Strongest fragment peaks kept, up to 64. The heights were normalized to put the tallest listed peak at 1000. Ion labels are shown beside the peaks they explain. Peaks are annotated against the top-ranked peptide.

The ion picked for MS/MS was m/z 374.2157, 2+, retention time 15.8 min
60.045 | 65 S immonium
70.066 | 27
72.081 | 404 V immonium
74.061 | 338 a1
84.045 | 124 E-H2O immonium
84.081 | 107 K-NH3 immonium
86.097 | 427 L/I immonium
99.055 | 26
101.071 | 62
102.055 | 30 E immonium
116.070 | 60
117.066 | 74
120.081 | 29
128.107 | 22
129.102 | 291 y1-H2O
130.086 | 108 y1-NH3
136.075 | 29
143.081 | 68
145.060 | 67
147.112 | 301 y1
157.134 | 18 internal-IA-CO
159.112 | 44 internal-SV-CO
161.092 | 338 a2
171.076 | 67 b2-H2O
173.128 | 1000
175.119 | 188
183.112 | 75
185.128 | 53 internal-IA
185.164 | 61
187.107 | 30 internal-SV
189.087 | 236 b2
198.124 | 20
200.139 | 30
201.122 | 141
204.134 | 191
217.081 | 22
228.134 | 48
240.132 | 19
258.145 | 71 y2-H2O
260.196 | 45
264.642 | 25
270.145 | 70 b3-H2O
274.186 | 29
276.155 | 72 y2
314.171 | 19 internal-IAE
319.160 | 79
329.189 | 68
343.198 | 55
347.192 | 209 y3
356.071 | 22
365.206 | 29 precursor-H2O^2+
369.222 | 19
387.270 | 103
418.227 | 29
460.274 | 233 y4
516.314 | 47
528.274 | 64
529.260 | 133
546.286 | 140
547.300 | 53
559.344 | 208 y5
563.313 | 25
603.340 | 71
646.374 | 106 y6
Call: TSVIAEK
Conf.: 0.99
PTMs: none
Chemical formula: C32H58N8O12
Calculated mass: 746.4174 Da
Precursor error: -0.8 ppm
Share of listed intensity explained: 55%
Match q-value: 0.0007
Protein: Uncharacterized protein (A0A7M7IQC2)
Residues the ladder does not order: none

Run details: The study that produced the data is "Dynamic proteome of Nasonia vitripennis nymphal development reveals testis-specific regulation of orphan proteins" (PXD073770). Taxon: Nasonia vitripennis. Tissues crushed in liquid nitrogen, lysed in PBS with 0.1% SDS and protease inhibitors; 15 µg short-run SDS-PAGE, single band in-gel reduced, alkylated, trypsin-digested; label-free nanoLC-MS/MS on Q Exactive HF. Proteolysis was carried out with trypsin. The instrument was Q Exactive HF.